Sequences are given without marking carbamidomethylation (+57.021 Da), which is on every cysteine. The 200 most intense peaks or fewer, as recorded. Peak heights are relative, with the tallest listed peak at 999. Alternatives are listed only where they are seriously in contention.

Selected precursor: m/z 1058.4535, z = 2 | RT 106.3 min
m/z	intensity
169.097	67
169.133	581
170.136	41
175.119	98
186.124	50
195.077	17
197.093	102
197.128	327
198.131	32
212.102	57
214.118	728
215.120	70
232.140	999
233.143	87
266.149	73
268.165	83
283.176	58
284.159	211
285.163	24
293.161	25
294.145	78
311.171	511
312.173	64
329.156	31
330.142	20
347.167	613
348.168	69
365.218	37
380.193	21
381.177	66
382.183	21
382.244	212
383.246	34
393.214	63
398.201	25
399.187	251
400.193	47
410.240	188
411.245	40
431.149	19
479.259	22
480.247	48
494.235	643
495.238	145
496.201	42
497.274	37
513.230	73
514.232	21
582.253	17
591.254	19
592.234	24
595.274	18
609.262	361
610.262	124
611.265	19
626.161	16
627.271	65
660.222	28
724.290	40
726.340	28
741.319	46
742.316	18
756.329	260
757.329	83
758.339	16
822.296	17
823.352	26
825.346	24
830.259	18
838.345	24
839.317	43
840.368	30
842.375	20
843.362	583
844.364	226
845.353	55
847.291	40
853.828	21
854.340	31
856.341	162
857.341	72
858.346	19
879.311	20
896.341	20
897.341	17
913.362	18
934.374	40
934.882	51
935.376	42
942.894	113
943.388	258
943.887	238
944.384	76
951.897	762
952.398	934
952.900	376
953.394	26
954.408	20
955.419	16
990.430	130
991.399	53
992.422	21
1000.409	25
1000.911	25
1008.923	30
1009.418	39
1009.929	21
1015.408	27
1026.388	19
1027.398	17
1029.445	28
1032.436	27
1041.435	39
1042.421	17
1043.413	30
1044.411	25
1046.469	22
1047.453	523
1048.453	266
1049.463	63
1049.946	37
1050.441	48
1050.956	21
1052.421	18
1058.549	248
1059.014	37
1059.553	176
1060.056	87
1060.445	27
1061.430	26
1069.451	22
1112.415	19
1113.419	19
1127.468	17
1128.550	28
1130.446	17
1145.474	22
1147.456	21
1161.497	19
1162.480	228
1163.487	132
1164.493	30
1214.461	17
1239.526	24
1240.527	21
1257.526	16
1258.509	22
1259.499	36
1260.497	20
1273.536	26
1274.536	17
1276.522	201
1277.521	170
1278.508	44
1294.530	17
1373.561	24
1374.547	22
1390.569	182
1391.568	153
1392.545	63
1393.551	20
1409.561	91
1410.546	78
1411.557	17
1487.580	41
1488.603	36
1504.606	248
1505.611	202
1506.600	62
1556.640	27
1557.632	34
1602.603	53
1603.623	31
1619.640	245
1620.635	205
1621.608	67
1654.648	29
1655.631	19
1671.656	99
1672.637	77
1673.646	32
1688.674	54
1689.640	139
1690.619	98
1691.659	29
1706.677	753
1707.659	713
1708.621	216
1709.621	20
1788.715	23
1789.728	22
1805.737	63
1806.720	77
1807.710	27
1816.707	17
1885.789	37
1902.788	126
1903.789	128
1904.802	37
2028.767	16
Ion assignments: 169.133 -> PV-CO internal, 170.136 -> PV-CO internal isotope, 175.119 -> y1, 186.124 -> a2, 197.093 -> b2-NH3, 197.128 -> PV internal, 198.131 -> PV internal isotope, 212.102 -> NP internal, 214.118 -> b2, 215.120 -> b2 isotope, 232.140 -> y2, 233.143 -> y2 isotope, 266.149 -> PVS-H2O internal, 283.176 -> a3, 284.159 -> PVS internal, 285.163 -> PVS internal isotope, 293.161 -> b3-H2O, 294.145 -> b3-NH3, 311.171 -> b3, 312.173 -> b3 isotope, 329.156 -> y3-H2O, 330.142 -> y3-NH3, 347.167 -> y3, 348.168 -> y3 isotope, 382.244 -> a4, 383.246 -> a4 isotope, 393.214 -> b4-NH3, 398.201 -> NPVS internal, 399.187 -> PVSD internal, 400.193 -> PVSD internal isotope, 410.240 -> b4, 411.245 -> b4 isotope, 431.149 -> SDNN internal, 479.259 -> b5-H2O, 480.247 -> b5-NH3, 494.235 -> y4, 495.238 -> y4 isotope, 497.274 -> b5, 513.230 -> PVSDN internal, 514.232 -> PVSDN internal isotope, 591.254 -> y5-H2O, 592.234 -> y5-NH3, 595.274 -> b6-NH3, 609.262 -> y5, 610.262 -> y5 isotope, 611.265 -> y5 2nd isotope, 627.271 -> PVSDNN internal, 726.340 -> b7, 756.329 -> y6, 757.329 -> y6 isotope, 758.339 -> y6 2nd isotope, 823.352 -> b8-NH3, 825.346 -> y7-H2O, 843.362 -> y7, 844.364 -> y7 isotope, 942.894 -> y17-H2O^2, 943.388 -> y17-NH3^2, 943.887 -> y17-NH3^2 isotope, 944.384 -> y17-NH3^2 2nd isotope, 951.897 -> y17^2, 952.398 -> y17^2 isotope, 952.900 -> y17^2 2nd isotope, 953.394 -> y17^2 3rd isotope, 990.430 -> y8, 1000.409 -> y18-NH3^2, 1000.911 -> y18-NH3^2 isotope, 1008.923 -> y18^2, 1009.418 -> y18^2 isotope, 1029.445 -> y9-H2O, 1047.453 -> y9, 1048.453 -> y9 isotope, 1049.463 -> y9 2nd isotope, 1049.946 -> precursor-NH3^2, 1050.441 -> precursor-NH3^2 isotope, 1052.421 -> b10-NH3, 1069.451 -> b10, 1162.480 -> y10, 1163.487 -> y10 isotope, 1164.493 -> y10 2nd isotope, 1258.509 -> y11-H2O, 1259.499 -> y11-NH3, 1260.497 -> y11-NH3 isotope, 1273.536 -> b12, 1274.536 -> b12 isotope, 1276.522 -> y11, 1277.521 -> y11 isotope, 1390.569 -> y12, 1391.568 -> y12 isotope, 1487.580 -> y13-NH3, 1504.606 -> y13, 1505.611 -> y13 isotope, 1602.603 -> y14-NH3, 1619.640 -> y14, 1620.635 -> y14 isotope, 1689.640 -> y15-NH3, 1706.677 -> y15, 1788.715 -> y16-NH3, 1789.728 -> y16-NH3 isotope, 1805.737 -> y16, 1902.788 -> y17, 1903.789 -> y17 isotope, 1904.802 -> y17 2nd isotope
Hits:
#1 VNPVSDNNNDGFSFDFN[Deamidated]GR (near certain)
Molecular formula: C90H126N26O34
Calculated monoisotopic mass: 2114.8930 Da
Intensity explained: 78%
Bonds covered: 18 of 18
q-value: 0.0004
Precursor neutral mass: 2114.892 Da
Order not shown by the fragments: none

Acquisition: The sample was digested using trypsin. Spectra were recorded on Orbitrap Exploris 480 using HCD fragmentation.